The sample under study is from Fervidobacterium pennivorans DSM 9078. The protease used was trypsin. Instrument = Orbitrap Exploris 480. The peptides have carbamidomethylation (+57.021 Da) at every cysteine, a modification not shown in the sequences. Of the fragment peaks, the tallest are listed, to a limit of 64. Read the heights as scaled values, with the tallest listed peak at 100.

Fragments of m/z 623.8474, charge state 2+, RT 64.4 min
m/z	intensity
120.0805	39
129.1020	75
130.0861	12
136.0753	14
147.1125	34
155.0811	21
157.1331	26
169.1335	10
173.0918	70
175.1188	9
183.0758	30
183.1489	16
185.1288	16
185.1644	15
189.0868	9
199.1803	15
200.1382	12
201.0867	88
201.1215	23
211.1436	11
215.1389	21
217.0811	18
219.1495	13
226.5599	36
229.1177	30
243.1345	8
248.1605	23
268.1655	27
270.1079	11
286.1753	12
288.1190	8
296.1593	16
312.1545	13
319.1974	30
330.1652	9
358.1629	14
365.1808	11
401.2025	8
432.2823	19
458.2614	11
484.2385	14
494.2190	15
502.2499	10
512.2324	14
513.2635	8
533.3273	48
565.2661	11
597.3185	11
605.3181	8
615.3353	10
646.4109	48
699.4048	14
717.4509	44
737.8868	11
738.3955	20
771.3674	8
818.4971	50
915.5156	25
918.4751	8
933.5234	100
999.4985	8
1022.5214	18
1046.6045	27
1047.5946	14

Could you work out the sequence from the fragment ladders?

For the precursor at m/z 623.8474 in charge state 2+, the neutral mass is 1245.680 Da.

y ladder from the C-terminus, baseline water + proton = 19.018:
y1 147.1125: +128.0947 = K
y2 248.1605: +101.0480 = T
y3 319.1974: +71.0369 = A
y4 432.2823: +113.0849 = L/I
y5 533.3273: +101.0450 = T
y6 646.4109: +113.0836 = L/I
y7 717.4509: +71.0400 = A
y8 818.4971: +101.0462 = T
y9 933.5234: +115.0263 = D
y10 1046.6045: +113.0811 = L/I
Whole peptide (MH+) minus the last y ion: 200.08 = possibly A + E

That gives (200.08 Da)LDTALTLATK; these steps do not settle the rest. L = Leu or Ile.

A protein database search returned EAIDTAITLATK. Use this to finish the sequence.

The gap of 200.08 is EA, calculated 200.080.
The whole peptide comes to 1245.682 Da, against 1245.680 measured.

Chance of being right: 99%
Assignments: y1-H2O+ at 129.1020 | y1-NH3+ at 130.0861 | y1+ at 147.1125 | int. AI-CO at 157.1331 | a2+ at 173.0918 | b2-H2O+ at 183.0758 | int. AI at 185.1288 | int. DT-CO at 189.0868 | b2+ at 201.0867 | int. ID-CO at 201.1215 | int. IT at 215.1389 | int. DT at 217.0811 | int. ID at 229.1177 | y2+ at 248.1605 | int. DTA-H2O at 270.1079 | a3+ at 286.1753 | int. DTA at 288.1190 | b3-H2O+ at 296.1593 | int. IDT-H2O at 312.1545 | y3+ at 319.1974 | int. IDT at 330.1652 | int. AIDT at 401.2025 | y4+ at 432.2823 | y9-H2O++ at 458.2614 | b5-H2O+ at 512.2324 | y5+ at 533.3273 | p-NH3++ at 615.3353 | y6+ at 646.4109 | y7+ at 717.4509 | y8+ at 818.4971 | y9-H2O+ at 915.5156 | y9+ at 933.5234 | y10+ at 1046.6045